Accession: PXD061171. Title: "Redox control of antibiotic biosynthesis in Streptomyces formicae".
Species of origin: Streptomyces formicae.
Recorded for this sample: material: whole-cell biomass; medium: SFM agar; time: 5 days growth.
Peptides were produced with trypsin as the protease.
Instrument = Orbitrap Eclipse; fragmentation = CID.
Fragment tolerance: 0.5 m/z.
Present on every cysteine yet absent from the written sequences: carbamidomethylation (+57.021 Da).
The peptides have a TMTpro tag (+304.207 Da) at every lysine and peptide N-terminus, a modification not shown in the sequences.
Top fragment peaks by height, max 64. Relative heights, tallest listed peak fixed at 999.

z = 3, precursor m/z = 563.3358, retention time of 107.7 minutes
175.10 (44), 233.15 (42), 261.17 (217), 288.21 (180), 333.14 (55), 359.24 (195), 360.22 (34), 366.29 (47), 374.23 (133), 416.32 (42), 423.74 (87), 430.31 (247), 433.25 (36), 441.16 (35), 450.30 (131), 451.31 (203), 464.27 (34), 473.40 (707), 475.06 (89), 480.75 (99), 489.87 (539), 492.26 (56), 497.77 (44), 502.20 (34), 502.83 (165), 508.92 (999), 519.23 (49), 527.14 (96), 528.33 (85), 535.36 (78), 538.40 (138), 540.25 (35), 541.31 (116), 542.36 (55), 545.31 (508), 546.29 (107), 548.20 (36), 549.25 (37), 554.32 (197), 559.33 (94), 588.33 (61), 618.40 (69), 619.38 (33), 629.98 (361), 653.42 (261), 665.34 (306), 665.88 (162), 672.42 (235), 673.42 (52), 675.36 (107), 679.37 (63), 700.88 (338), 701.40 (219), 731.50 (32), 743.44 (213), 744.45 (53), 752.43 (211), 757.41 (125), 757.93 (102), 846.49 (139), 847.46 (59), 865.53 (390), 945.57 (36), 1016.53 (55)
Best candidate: AELLDVALEAALR
Estimated probability: 90%
Mods: only the fixed ones
Chemical formula: C69[13C]7H131N17[15N]2O23
Calculated monoisotopic mass: 1686.9841 Da
Explained intensity: 49%
Cleavages seen: 10 of 12
Taxon: Streptomyces formicae
Residues the ladder does not order: A1-L3
Peak assignments: b7++ at 508.92; b6++ at 473.40; b9++ at 629.98; b11++ at 700.88; b10++ at 665.34; y4 at 430.31; y6 at 672.42; y7 at 743.44; y3 at 359.24; y2 at 288.21; b5 at 846.49; b12++ at 757.41; y5-H2O at 541.31; y5 at 559.33; b5++ at 423.74; b3 at 618.40; b5 isotope at 847.46; b7 at 1016.53; y7 isotope at 744.45; y6 isotope at 673.42; y1 at 175.10; b6 at 945.57; y3 isotope at 360.22; b6-H2O++ at 464.27; b3 isotope at 619.38; b4 at 731.50